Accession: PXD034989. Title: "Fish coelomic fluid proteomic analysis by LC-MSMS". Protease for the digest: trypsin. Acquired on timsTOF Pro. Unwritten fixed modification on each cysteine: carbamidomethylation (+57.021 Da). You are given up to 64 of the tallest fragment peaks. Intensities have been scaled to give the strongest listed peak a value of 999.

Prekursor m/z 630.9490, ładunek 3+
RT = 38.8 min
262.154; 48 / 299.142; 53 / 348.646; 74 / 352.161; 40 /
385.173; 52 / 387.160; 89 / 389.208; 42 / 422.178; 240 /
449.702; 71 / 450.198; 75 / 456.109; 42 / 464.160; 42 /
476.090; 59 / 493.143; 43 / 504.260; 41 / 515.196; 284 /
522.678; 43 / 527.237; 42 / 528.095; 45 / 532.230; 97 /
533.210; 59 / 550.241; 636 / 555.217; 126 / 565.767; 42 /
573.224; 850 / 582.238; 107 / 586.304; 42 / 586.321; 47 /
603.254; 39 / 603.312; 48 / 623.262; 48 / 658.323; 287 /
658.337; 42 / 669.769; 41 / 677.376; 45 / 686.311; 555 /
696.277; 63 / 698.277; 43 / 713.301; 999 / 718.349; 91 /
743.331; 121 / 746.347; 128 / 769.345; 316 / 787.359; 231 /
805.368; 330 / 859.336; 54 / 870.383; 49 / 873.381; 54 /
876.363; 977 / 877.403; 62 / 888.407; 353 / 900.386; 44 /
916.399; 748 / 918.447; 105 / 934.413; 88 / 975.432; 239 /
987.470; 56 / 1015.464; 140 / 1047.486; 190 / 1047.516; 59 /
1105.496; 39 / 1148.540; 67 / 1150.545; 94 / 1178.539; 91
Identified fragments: 262.154 y2 +SR; 422.178 y3 +C; 550.241 y4 +Q; 713.301 y5 +Y; 876.363 y6 +Y; 975.432 y7 +V; 387.160 b3 +RDD; 573.224 b5 +EG; 686.311 b6 +I; 787.359 b7 +T; 916.399 b8 +E; 1015.464 b9 +V; 1178.539 b10 +Y; 532.230 y4-H2O; 533.210 y4-NH3; 696.277 y5-NH3; 348.646 y5-NH3^2; 859.336 y6-NH3; 555.217 b5-H2O; 769.345 b7-H2O; 385.173 b7-H2O^2; 449.702 b8-H2O^2; 888.407 a8; 987.470 a9
Rank 1: RDDEGITEVYYQCSR
Est. probability: 99%
Modified residues: only the fixed ones
Precursor mass error: +2.0 ppm
Matched intensity: 69%
Bond coverage: 10 of 14
From protein: Complement factor H like 1 (LOC115158772, A0A674A4Z6)
Location: 712-726
Neutral mass: 1889.825 Da
Likely also present: LTELSDDEIAR (2+), giving 603.312 y5; 805.368 y7; 918.447 y8; 1047.486 y9; 1148.540 y10